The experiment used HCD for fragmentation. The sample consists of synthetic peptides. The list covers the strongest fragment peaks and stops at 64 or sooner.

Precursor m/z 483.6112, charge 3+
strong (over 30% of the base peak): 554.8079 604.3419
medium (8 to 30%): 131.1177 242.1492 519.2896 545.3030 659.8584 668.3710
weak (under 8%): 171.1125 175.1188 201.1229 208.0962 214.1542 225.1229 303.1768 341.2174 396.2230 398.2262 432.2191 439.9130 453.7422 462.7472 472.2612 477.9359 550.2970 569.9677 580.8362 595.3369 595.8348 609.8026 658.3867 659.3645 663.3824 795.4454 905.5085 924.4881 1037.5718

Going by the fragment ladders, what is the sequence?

The neutral mass of the precursor (m/z 483.6112, 3+) is 1447.812 Da.

y-ion ladder, read starting at the C-terminus, from H2O plus a proton (19.018):
y1 175.1188: +156.1010 = R
y2 303.1768: +128.0580 = Q
y3 432.2191: +129.0423 = E
y4 545.3030: +113.0839 = L/I
y5 658.3867: +113.0837 = L/I
y6 795.4454: +137.0587 = H
y7 924.4881: +129.0427 = E
y8 1037.5718: +113.0837 = L/I
Delta mass, final y ion to intact peptide (MH+): 411.25 = unidentified residues

The b series is read from the N-terminus and starts from a proton (1.007):
b2 242.1492: +241.1419 = maybe L/I + Q; order not shown
b3 341.2174: +99.0682 = V

From b 341.2174, y 1037.5718 and the neutral mass: 71.04 = A

Putting the steps together: [241.1419]VALEHLLEQR. This is not a full sequence. L is written for L/I.

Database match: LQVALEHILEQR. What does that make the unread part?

241.1419 Da is LQ, whose residues add up to 241.143.
Calculated mass 1447.815 Da; observed 1447.812 Da.

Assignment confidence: 99%
Annotation: {"y1": 175.1188, "y2": 303.1768, "y3": 432.2191, "y4": 545.3030, "y5": 658.3867, "y6": 795.4454, "y6(2+)": 398.2262, "y7": 924.4881, "y7(2+)": 462.7472, "y8": 1037.5718, "y8(2+)": 519.2896, "y9(2+)": 554.8079, "y10(2+)": 604.3419, "y11(2+)": 668.3710, "b2": 242.1492, "b3": 341.2174, "b7(2+)": 396.2230, "y7-18(2+)": 453.7422, "y10-18(2+)": 595.3369, "y10-17(2+)": 595.8348, "y11-18(2+)": 659.3645, "y11-17(2+)": 659.8584, "b2-17": 225.1229, "a2": 214.1542, "parent-17(3+)": 477.9359, "int VA": 171.1125}